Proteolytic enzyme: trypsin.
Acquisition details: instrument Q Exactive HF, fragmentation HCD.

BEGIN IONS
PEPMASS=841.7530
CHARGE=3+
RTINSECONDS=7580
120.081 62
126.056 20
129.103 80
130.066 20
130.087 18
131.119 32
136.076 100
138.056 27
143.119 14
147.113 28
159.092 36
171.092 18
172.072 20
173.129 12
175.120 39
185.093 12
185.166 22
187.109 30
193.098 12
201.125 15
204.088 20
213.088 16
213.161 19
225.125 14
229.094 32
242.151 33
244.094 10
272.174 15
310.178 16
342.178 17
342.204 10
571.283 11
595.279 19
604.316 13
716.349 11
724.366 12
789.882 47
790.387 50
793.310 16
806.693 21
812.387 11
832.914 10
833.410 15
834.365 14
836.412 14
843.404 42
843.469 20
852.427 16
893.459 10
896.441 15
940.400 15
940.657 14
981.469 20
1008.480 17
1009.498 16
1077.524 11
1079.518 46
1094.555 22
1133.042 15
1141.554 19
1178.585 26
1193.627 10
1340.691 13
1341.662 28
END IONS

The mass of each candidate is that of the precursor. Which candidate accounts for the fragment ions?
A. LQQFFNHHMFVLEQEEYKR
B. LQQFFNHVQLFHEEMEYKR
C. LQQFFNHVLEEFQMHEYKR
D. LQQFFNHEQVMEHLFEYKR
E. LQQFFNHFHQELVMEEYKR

The answer is A.

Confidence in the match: firm, 99%
Fragment annotation:
| m/z | ion |
|---|---|
| 175.120 | y1 |
| 724.366 | y5 |
| 852.427 | y6 |
| 981.469 | y7 |
| 1094.555 | y8 |
| 1193.627 | y9 |
| 1340.691 | y10 |
| 1077.524 | y16(2+) |
| 1141.554 | y17(2+) |
| 242.151 | b2 |
| 836.412 | b13(2+) |
| 1133.042 | y17-NH3(2+) |
| 225.125 | b2-NH3 |
| 342.204 | internal-VLE |
| 120.081 | imm. F |
| 136.076 | imm. Y |